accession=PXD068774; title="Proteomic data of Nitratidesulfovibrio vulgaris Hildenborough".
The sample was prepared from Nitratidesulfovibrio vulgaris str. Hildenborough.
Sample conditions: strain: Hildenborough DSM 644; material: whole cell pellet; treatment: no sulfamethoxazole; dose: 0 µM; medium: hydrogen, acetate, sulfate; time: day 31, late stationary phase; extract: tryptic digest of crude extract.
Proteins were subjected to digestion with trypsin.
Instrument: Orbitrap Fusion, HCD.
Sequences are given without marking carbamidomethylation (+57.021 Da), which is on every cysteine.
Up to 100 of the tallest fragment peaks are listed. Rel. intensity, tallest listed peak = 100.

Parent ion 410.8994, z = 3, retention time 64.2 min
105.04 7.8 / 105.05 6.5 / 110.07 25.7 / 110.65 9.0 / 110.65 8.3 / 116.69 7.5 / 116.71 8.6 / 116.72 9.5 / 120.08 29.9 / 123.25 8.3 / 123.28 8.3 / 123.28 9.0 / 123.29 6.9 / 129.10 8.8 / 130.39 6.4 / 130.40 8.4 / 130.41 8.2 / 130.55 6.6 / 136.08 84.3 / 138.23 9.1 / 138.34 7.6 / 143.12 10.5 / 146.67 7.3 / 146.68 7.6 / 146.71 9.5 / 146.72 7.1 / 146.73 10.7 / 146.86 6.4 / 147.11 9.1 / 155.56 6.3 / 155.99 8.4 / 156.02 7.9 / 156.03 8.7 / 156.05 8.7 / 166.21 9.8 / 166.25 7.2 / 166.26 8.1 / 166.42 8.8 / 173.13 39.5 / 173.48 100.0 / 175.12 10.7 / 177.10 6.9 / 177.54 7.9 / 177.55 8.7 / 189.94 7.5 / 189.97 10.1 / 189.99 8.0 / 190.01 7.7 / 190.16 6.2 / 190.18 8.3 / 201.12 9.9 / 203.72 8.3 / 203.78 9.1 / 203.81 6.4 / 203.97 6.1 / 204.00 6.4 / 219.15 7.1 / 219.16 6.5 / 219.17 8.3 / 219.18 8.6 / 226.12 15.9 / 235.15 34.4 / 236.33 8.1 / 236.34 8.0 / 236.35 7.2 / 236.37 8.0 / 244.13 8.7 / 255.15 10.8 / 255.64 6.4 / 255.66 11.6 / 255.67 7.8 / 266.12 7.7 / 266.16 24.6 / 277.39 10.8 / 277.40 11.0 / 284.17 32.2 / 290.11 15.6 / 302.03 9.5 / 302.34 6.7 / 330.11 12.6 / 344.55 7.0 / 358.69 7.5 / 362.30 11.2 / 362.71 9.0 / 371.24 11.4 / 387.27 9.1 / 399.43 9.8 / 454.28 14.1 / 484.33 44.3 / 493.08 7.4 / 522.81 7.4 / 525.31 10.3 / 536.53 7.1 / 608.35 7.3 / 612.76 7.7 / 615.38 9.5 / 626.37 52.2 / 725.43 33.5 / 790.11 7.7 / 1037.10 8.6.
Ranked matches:
1. VYGSVVTAGIHK	0.99
Calculated mass: 1229.6768 Da; Precursor mass error: -0.4 ppm; Protein: UDP-glucose/GDP-mannose dehydrogenase family protein (DVU_3176, Q725J7); Residues: 193-204; Species: Nitratidesulfovibrio vulgaris; Measured neutral mass: 1229.676 Da; Residues the ladder does not order: V1-V5, G9-I10
Assignments: {"imm. Y": 136.08, "y6": 626.37, "a2": 235.15, "y7": 725.43, "y2": 284.17, "imm. H": 110.07, "y2-H2O": 266.16, "int GSV-H2O": 226.12, "y4": 454.28, "y5": 525.31, "y1": 147.11, "y1-H2O": 129.10, "int GSV": 244.13, "y6-H2O": 608.35}